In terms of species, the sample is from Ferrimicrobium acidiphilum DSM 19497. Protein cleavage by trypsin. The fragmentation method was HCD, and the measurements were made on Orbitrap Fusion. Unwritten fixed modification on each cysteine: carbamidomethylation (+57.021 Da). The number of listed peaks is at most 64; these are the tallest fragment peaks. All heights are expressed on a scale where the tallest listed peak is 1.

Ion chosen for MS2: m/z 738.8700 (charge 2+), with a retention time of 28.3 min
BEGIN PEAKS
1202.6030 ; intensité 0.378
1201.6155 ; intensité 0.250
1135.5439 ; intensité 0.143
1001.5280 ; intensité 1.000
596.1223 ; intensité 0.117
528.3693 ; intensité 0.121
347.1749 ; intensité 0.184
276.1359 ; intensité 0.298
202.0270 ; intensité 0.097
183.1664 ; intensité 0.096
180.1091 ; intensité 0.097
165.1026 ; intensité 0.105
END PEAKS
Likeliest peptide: FQAEPATVTELDR - 0.90
Modified residues: none; Molecular formula: C64H101N17O23; Monoisotopic mass: 1475.7256 Da; Precursor mass error: -0.1 ppm; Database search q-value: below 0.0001; Source protein: Small ribosomal subunit protein bS6 (rpsF, A0A0D8FV68); Precursor neutral mass: 1475.725 Da; Residues the ladder does not order: F1-Q2, P5-R13
Peaks accounted for:
  276.14 b2
  347.17 b3
  1001.53 y9
  1201.62 y11